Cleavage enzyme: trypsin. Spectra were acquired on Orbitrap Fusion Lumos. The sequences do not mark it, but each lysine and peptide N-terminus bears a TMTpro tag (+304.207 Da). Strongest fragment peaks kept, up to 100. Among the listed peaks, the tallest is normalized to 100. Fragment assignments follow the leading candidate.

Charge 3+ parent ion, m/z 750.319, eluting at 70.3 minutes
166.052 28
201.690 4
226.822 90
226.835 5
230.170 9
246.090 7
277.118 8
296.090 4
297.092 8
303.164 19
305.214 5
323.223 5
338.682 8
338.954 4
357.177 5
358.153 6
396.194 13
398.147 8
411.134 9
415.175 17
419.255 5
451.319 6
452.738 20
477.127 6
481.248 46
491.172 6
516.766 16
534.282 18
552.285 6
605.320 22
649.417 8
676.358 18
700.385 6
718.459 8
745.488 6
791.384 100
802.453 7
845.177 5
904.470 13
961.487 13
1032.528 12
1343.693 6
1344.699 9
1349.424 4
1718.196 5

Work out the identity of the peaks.
* 166.05 = y1 +M(ox)
* 297.09 = y2 +M
* 411.13 = y4 +GG
* 419.26 = b1 +N
* 534.28 = b2 +D
* 605.32 = b3 +A
* 676.36 = b4 +A
* 791.38 = b5 +D
* 904.47 = b6 +L
* 961.49 = b7 +G
* 1032.53 = b8 +A
* 246.09 = int. GGM
* 357.18 = int. ADLG
* 305.21 = whole tag

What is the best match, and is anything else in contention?
NDAADLGAAGGMGGMGGMGGMM(ox) (85%); or NDAADLGAAGGMGGMGGMGGM(ox)M (10%)
The doubt is over which residue is modified.

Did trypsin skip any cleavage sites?
Count: 0.

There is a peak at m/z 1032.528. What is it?
For m/z 1032.528, the assignment is b8: the first 8 residues (NDAADLGA), charge 1+.

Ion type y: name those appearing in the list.
y1, y2 and y4.